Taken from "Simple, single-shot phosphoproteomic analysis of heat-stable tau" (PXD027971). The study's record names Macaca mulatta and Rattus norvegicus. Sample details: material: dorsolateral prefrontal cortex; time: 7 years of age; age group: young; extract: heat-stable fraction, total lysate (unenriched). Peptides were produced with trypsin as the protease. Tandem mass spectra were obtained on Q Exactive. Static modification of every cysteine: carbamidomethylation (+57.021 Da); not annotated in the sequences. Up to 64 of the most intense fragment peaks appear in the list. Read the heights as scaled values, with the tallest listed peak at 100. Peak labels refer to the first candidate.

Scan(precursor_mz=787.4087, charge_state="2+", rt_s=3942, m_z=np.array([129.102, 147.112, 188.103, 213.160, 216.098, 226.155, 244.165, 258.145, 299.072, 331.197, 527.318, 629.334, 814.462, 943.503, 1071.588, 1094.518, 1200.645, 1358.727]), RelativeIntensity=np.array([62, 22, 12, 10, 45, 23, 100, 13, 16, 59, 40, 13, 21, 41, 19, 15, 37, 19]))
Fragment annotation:
- y1 +K, 147.112
- y2 +P, 244.165
- y3 +S, 331.197
- y5 +PV, 527.318
- y8 +LSS, 814.462
- y9 +E, 943.503
- y11 +EK, 1200.645
- b2 +NT, 216.098
- y1-H2O, 129.102
- y2-H2O, 226.155
- a2, 188.103
- int(EK), 258.145
Sequence: NTSAEKELSSPVSPK, near certain
Theoretical neutral mass: 1572.7995 Da; Cleavages seen: 8 of 14; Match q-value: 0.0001